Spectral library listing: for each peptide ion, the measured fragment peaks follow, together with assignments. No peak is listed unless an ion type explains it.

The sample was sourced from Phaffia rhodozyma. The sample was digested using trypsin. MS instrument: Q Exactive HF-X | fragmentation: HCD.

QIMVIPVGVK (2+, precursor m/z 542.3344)
129.102 19 y1-H2O
130.086 11 y1-NH3
147.113 24 y1
169.133 10 int. PV-CO
183.149 6 int. IP-CO
197.128 35 int. PV
203.121 10 int. MV-CO
211.144 6 int. IP
214.155 52 a2
224.139 25 b2-H2O
231.116 11 int. MV
242.149 16 b2
246.181 6 y2
254.150 16 int. PVG
303.202 22 y3
353.218 17 int. PVGV
355.179 10 b3-H2O
356.163 28 b3-NH3
454.247 11 b4-H2O
455.232 9 b4-NH3
499.324 100 y5
533.330 32 prec-H2O(2+)
567.332 13 b5-H2O
612.407 41 y6
711.476 24 y7
820.475 6 b8-H2O
842.517 47 y8
Confidence: near certain

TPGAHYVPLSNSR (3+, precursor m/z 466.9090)
110.072 13 imm(H)
136.076 54 imm(Y)
171.113 9 a2
175.119 11 y1
183.149 16 int. PL-CO
211.144 5 int. PL
266.125 4 int. GAH
301.130 6 int. HY
314.148 15 b6(2+)
337.185 32 y6(2+)
363.178 8 int. PGAH
376.194 5 y3
429.191 4 int. GAHY
446.216 13 b5-H2O
463.226 47 y4
526.240 12 int. PGAHY
576.310 25 y5
599.295 4 a6
609.277 9 b6-H2O
625.309 7 int. PGAHYV
627.288 21 b6
649.336 5 y12(2+)
655.352 4 y6-H2O
673.363 100 y6
708.344 4 b7-H2O
726.358 11 b7
772.429 6 y7
935.496 4 y8
Confidence: near certain

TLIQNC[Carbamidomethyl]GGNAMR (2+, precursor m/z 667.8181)
175.119 25 y1
186.087 5 int. NA
187.144 91 a2
215.115 4 int. QN-CO
215.139 100 b2
242.150 25 int. IQ
243.108 7 int. QN
306.160 9 y2
328.223 12 b3
377.197 6 y3
491.239 5 y4
504.212 6 y9(2+)
548.260 8 y5
552.238 5 y10-NH3(2+)
560.753 3 y10(2+)
605.282 40 y6
765.312 37 y7
862.330 8 y8-NH3
879.355 91 y8
990.388 25 y9-NH3
1007.414 71 y9
1120.498 36 y10
Confidence: near certain

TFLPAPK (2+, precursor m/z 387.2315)
120.081 13 imm(F)
129.102 13 y1-H2O
130.086 8 y1-NH3
147.113 14 y1
221.128 100 a2
226.154 13 y2-H2O
244.165 68 y2
249.123 36 b2
315.202 10 y3
412.255 42 y4
525.339 35 y5
672.410 5 y6
Confidence: near certain

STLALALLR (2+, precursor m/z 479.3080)
157.133 11 int. LA-CO
158.092 3 y1-NH3
161.092 24 a2
171.076 14 b2-H2O
175.119 20 y1
185.128 15 int. LA
187.144 8 int. TL-CO
189.087 28 b2
197.129 2 int. TL-H2O
215.139 6 int. TL
227.174 2 int. LL
256.165 9 int. ALA
271.176 6 y2-NH3
284.160 43 b3-H2O
286.176 2 int. TLA
288.203 7 y2
298.212 6 int. LAL
302.171 16 b3
345.213 2 a4
355.197 6 b4-H2O
369.250 5 int. LALA
373.208 10 b4
384.260 3 y3-NH3
401.287 17 y3
455.296 3 y4-NH3
470.301 2 prec-H2O(2+)
472.324 54 y4
568.382 2 y5-NH3
585.408 78 y5
656.445 100 y6
769.529 61 y7
Confidence: near certain